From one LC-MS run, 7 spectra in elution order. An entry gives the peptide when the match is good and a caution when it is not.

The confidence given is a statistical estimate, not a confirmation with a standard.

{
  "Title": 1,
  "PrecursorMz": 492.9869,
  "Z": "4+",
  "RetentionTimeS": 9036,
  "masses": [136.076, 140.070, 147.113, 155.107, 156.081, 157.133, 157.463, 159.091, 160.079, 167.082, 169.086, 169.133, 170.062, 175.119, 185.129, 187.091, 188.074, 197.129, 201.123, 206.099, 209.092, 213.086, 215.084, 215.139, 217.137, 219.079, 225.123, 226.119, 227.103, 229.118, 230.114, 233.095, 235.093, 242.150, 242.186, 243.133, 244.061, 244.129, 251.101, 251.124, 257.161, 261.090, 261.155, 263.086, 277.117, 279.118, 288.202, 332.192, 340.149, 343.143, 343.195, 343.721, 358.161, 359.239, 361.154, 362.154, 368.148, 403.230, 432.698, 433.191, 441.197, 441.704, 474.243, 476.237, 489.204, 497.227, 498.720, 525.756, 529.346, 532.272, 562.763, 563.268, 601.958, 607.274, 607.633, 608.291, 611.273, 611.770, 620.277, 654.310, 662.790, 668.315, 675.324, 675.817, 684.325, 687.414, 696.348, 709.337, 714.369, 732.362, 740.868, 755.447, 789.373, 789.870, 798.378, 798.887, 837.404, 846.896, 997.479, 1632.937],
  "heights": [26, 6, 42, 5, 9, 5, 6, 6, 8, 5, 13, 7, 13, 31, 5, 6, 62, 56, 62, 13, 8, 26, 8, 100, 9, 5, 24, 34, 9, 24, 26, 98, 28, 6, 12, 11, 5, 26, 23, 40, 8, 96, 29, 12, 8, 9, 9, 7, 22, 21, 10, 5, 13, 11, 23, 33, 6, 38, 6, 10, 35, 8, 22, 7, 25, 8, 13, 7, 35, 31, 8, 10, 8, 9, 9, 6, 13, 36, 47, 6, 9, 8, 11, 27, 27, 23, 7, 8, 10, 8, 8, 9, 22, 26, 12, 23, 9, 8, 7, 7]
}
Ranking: {"MEIDLKDLEAQIEAANK plus a calcium ion in place of two protons (+37.947 Da), site not determined": "90%"}
Protein: Myosin-10 (Myh10, Q61879)
Peaks accounted for: a2 233.10 | b2 261.09 | y11^2 620.28 | y1 147.11 | y4 403.23 | y11-NH3^2 611.77 | y5 532.27 | y2 261.16 | y12^2 684.33 | y12-NH3^2 675.82 | y14-NH3^2 789.87 | y2-NH3 244.13 | b4 489.20 | internal EID-H2O 340.15 | y14-H2O^2 789.37 | y11-H2O^2 611.27 | internal EID 358.16 | y14^2 798.38 | y12-H2O^2 675.32 | y10^2 iso1 563.27 | b11^2 662.79 | y13^2 740.87 | y10^2 562.76 | y13-NH3^2 732.36 | y3 332.19

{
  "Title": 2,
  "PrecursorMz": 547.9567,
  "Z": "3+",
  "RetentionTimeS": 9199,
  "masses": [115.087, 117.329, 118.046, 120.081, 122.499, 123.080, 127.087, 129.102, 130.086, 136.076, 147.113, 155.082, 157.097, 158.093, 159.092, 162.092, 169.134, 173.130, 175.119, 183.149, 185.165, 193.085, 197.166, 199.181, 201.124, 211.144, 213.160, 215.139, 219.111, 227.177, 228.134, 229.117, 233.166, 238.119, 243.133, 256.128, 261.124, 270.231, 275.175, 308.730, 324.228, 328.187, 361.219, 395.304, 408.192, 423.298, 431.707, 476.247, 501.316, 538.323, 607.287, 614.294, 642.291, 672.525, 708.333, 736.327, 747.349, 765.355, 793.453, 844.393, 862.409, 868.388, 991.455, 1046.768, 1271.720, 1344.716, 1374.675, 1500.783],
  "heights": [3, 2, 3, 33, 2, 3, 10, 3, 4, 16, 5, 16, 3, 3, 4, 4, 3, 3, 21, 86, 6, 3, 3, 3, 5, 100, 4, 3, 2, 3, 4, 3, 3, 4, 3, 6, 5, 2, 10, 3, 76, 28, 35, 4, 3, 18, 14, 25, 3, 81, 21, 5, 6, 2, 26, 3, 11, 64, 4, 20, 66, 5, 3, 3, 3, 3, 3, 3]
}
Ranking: {"[Delta:H(2)C(2)]-AILVDLEPGTMDSVR": "90%"}
Matched intensity: 82%
Bonds covered: 12 of 14
Peaks accounted for: b2 211.14 | a2 183.15 | b5 538.32 | b3 324.23 | y8 862.41 | y7 765.36 | y3 361.22 | internal LVD 328.19 | y6 708.33 | y4 476.25 | y1 175.12 | y5 607.29 | y8-H2O 844.39 | b4 423.30 | internal PG 155.08 | y8^2 431.71 | y7-H2O 747.35 | internal PG-CO 127.09 | internal PGT 256.13 | internal LV-CO 185.17 | internal DL-CO 201.12 | internal LV 213.16 | internal PGT-H2O 238.12 | a4 395.30 | y9 991.46 | y1-NH3 158.09 | internal LE-CO 215.14 | internal IL-CO 199.18 | internal IL 227.18 | internal LE 243.13 | internal DL 229.12

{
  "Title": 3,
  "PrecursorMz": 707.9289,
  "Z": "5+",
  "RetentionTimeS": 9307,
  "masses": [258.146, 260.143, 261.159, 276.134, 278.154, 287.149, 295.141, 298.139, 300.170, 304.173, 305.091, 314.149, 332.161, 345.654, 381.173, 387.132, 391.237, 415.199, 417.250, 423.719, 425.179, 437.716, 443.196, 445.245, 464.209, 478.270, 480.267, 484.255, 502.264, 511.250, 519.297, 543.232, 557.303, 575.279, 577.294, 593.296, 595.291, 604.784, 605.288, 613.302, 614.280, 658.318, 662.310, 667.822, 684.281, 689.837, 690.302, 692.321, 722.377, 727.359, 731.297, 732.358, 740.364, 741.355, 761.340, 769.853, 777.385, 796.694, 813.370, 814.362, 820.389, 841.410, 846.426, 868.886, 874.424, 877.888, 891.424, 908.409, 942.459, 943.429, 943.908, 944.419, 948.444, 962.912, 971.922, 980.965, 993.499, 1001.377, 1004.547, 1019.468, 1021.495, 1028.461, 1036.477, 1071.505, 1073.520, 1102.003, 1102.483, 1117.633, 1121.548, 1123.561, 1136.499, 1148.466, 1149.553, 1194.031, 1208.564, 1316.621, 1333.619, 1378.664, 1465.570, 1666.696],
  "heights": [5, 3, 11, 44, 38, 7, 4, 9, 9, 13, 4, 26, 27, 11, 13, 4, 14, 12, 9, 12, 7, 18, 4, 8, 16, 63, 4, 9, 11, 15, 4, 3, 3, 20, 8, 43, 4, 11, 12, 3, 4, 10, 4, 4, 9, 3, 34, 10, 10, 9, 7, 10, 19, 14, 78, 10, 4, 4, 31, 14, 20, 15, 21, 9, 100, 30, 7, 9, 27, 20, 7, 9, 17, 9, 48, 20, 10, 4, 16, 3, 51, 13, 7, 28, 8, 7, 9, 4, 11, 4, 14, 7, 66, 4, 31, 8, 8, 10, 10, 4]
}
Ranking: {"FRC[Carbamidomethyl]PEALFQPSFLGMESC[Carbamidomethyl]GIHETTFN[Deamidated]SIMK": "99%"}
Matched intensity: 75%
Bonds covered: 23 of 29
Peaks accounted for: b7 874.42 | b6 761.34 | b9 1149.55 | y4 478.27 | b8 1021.50 | y17^2 971.92 | internal FQ 276.13 | y5 593.30 | y2 278.15 | b5 690.30 | y14^2 813.37 | y10 1208.56 | y15^2 877.89 | y9 1071.51 | internal PSF 332.16 | y8 942.46 | internal PSF-H2O 314.15 | a7 846.43 | b9^2 575.28 | y6 740.36 | b7^2 437.72 | b3 464.21 | b8^2 511.25 | y7 841.41 | y20-H2O^2 1136.50 | y3 391.24 | b2 304.17 | y18^2 1028.46 | b6^2 381.17 | y10^2 iso1 605.29 | y10^2 604.78 | b5^2 345.65 | internal PSFLG 502.26 | internal LF 261.16 | y12 1378.66 | y13^2 769.85 | a8 993.50 | b11-H2O^2 658.32 | y15-H2O^2 868.89 | y17-H2O^2 962.91 | internal PEA 298.14 | internal PSFL 445.25 | b11-NH3 1316.62 | b2-NH3 287.15 | y19^2 1102.00 | b15^2 891.42 | internal SC[Carbamidomethyl]G 305.09 | y21^2 1194.03 | internal C[Carbamidomethyl]PE 387.13 | a5 662.31 | y18-H2O^2 1019.47 | y12^2 689.84 | y2-H2O 260.14 | internal RC[Carbamidomethyl]PE 543.23

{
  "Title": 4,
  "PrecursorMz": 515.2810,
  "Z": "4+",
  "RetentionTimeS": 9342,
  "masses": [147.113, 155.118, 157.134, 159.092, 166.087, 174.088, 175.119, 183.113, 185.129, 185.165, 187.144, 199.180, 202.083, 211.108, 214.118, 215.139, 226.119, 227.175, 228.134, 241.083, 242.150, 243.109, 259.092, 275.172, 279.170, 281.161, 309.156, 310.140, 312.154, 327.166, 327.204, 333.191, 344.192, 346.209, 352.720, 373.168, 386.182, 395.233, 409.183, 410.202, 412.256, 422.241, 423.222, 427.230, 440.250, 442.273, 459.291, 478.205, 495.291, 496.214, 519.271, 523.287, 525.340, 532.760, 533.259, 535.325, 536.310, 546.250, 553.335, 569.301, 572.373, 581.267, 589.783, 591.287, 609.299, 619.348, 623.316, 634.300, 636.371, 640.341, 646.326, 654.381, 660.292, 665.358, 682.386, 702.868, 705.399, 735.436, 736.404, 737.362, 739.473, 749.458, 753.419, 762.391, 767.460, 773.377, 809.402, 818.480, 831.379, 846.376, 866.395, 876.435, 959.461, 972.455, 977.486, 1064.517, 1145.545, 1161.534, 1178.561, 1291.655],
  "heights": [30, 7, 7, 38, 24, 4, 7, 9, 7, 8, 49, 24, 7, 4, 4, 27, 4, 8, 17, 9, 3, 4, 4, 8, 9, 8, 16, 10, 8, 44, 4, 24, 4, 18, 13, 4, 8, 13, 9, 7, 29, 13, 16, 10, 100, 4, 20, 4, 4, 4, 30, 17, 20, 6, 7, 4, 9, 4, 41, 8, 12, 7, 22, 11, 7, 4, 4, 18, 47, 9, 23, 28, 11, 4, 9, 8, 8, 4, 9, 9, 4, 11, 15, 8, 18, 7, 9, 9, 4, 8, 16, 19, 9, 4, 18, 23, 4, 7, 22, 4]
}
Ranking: {"[Delta:H(2)C(2)]-KGDILTLLNSTNKDWWK": "90%"}
Matched intensity: 66%
Bonds covered: 15 of 16
Protein: Spectrin alpha chain, non-erythrocytic 1 (Sptan1, P16546)
Peaks accounted for: b4 440.25 | internal LT-CO 187.14 | b6-H2O 636.37 | b3 327.17 | b5 553.34 | immonium W 159.09 | y3 519.27 | y1 147.11 | a4 412.26 | b6 654.38 | internal LT 215.14 | y2 333.19 | internal IL-CO 199.18 | y8 1064.52 | y10^2 646.33 | y9 1178.56 | y9^2 589.78 | a5 525.34 | y6 876.44 | b7 767.46 | y4 634.30 | y7 977.49 | internal LN 228.13 | b4-NH3 423.22 | b3-H2O 309.16 | b4-H2O 422.24 | b7-H2O 749.46 | b3-NH3 310.14 | b5-NH3 536.31 | b12-NH3^2 640.34 | y11^2 702.87 | internal IL 227.18 | y5 762.39 | internal NS 202.08 | y9-NH3 1161.53 | b1 155.12 | y8^2 iso1 533.26 | y9-NH3^2 581.27 | y8^2 532.76 | internal WW 373.17 | a7 739.47 | internal TNK 344.19 | b5-H2O 535.33 | y10 1291.66 | internal NS-CO 174.09

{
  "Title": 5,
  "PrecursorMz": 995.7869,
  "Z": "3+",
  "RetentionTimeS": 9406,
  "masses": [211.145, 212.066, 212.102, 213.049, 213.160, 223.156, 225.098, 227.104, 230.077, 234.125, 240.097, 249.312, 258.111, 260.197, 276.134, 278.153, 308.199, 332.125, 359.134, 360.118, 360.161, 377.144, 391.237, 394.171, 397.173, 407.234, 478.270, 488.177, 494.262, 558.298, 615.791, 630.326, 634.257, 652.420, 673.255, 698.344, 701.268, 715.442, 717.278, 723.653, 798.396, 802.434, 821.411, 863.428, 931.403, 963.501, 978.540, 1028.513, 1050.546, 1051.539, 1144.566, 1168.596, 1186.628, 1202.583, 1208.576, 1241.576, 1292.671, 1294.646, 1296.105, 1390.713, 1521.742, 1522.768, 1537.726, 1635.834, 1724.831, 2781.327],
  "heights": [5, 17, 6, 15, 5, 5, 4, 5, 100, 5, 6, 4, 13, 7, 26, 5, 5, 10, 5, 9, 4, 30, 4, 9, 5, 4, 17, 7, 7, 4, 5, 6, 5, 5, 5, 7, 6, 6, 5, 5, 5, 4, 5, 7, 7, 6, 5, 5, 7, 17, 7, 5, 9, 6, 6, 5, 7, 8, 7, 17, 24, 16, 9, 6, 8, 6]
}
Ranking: {"DNFQETMEAM[Oxidation]HIMGFSHEEILSMLK selected as M+1": "45%", "DNFQETM[Oxidation]EAMHIMGFSHEEILSMLK selected as M+1": "35%", "DNFQETMEAMHIM[Oxidation]GFSHEEILSMLK selected as M+1": "5%"}
Protein: Myosin-10 (Myh10, Q61879)
Peaks accounted for (top candidate): b2 230.08 | b3 377.14 | internal FQ 276.13 | y13 1521.74 | b2-H2O 212.07 | y12 1390.71 | y4 478.27 | b2-NH3 213.05 | internal MEA 332.13 | b3-NH3 360.12 | y10 1186.63 | b4-NH3 488.18 | y2 260.20 | b6-H2O 717.28 | y10-H2O 1168.60 | b3-H2O 359.13 | internal SH 225.10 | y3 391.24

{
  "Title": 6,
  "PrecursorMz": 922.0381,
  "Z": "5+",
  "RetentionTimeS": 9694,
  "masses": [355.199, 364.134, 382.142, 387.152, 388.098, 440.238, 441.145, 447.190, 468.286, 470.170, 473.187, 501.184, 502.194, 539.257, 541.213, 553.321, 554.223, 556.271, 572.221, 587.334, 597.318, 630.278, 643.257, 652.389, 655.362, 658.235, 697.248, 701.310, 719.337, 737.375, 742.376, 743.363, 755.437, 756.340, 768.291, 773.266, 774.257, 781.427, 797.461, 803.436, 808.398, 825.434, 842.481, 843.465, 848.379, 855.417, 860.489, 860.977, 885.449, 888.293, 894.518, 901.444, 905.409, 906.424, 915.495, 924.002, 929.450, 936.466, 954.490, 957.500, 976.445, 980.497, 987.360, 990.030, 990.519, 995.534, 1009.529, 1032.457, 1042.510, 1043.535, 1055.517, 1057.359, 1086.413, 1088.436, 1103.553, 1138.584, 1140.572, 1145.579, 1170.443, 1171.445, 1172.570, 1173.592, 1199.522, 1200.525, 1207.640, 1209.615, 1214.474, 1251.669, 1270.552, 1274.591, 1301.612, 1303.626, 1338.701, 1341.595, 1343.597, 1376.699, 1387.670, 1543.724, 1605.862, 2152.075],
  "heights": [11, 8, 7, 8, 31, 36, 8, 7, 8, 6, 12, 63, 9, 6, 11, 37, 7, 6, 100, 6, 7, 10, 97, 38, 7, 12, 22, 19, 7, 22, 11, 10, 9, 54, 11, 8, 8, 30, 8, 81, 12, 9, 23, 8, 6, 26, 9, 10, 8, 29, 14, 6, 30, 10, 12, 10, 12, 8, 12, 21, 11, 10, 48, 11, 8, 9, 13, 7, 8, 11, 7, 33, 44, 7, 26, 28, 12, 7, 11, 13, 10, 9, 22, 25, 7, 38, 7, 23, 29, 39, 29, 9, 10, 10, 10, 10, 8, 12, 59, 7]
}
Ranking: {"M[Oxidation]FSEADAC[Carbamidomethyl]ELWIDEKEQWLNNMQIPEKLEDLEVIQHR selected as M+3": "85%", "anything else": "15%"}
Matched intensity: 31%
Bonds covered: 16 of 36
Protein: Spectrin beta chain, non-erythrocytic 1 (Sptbn1, Q62261)
Peaks accounted for: y13^2 803.44 | y13 1605.86 | y5 652.39 | y4 553.32 | y3 440.24 | b9 1057.36 | y6 781.43 | y9 1138.58 | y18^2 1103.55 | y10 1251.67 | b19^2 1199.52 | b6 697.25 | y7 894.52 | y8 1009.53 | b10 iso1 1171.45 | y15-NH3^2 915.50 | b7 768.29 | b10 1170.44 | internal PEK 355.20 | y15^2 924.00 | b3-H2O 364.13 | internal EADA 387.15 | b4-CH4SO 447.19 | b3 382.14

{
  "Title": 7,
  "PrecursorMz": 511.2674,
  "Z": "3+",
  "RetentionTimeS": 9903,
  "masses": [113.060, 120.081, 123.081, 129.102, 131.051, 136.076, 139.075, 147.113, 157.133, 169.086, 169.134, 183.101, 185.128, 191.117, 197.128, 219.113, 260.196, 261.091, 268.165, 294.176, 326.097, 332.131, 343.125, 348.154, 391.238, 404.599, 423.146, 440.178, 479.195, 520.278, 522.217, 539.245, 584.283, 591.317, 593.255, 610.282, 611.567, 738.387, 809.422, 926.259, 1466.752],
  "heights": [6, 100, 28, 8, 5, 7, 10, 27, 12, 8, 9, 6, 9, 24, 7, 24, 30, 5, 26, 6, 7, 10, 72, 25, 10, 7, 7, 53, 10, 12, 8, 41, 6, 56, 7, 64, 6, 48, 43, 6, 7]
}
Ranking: {"[Delta:H(2)C(2)]-SNDPVALAFAEMLK": "90%"}
Matched intensity: 86%
Bonds covered: 11 of 13
Protein: Tropomodulin-2 (Tmod2, Q9JKK7)
Peaks accounted for: immonium F 120.08 | b3 343.13 | b6 610.28 | y5 591.32 | b4 440.18 | y6 738.39 | y7 809.42 | b5 539.25 | y2 260.20 | y1 147.11 | internal PVA 268.17 | internal FAE 348.15 | internal AF-CO 191.12 | internal AF 219.11 | internal AL-CO 157.13 | y4 520.28 | internal FAEM 479.20 | y3 391.24 | internal PV-CO 169.13 | internal AL 185.13 | b5-NH3 522.22 | y1-H2O 129.10 | internal PV 197.13 | b4-NH3 423.15 | b6-NH3 593.26 | b3-NH3 326.10 | internal EM 261.09

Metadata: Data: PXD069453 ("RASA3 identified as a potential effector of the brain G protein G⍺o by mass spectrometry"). Derived from Mus musculus. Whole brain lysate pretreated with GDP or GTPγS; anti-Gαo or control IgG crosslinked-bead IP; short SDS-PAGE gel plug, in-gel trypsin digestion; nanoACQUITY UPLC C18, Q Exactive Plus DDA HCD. Cleavage enzyme: trypsin. The measurements used Q Exactive Plus as the mass spectrometer and HCD for fragmentation.